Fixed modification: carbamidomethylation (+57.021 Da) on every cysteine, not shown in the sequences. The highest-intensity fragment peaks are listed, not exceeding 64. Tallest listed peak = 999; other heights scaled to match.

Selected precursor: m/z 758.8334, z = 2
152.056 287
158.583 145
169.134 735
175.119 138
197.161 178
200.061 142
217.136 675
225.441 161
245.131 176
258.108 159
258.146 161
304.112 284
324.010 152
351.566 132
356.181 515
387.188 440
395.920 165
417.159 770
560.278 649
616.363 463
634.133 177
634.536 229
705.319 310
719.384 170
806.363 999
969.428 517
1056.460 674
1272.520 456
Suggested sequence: LMSESYTSEENAR (confidence 99%)
Formula: C61H97N17O26S
Calculated mass: 1515.6511 Da
Error: +0.7 ppm
Cleavages seen: 6 of 12
Source protein: Cnd1 domain-containing protein (evl-14, G5EC05)
Protein positions: 637-649
Observed mass: 1515.652 Da
Order taken from the database: L1-M2, S3-E4, S8-A12
Ion assignments: [(175.12, "y1"), (705.32, "y6"), (806.36, "y7"), (969.43, "y8"), (1056.46, "y9"), (245.13, "b2"), (217.14, "a2"), (304.11, "int(SES)")]

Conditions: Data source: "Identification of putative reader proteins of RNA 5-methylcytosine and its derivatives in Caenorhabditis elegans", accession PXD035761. Derived from Caenorhabditis elegans. Sample details: material: whole worm lysate, RNA bait pulldown; time: gravid adult; medium: NGM plates with E. coli HB101. Digestion of the proteins employed trypsin. The measurements were made on Q Exactive. The peak lists were processed by MaxQuant, which moves fragments of known charge to their 1+ m/z.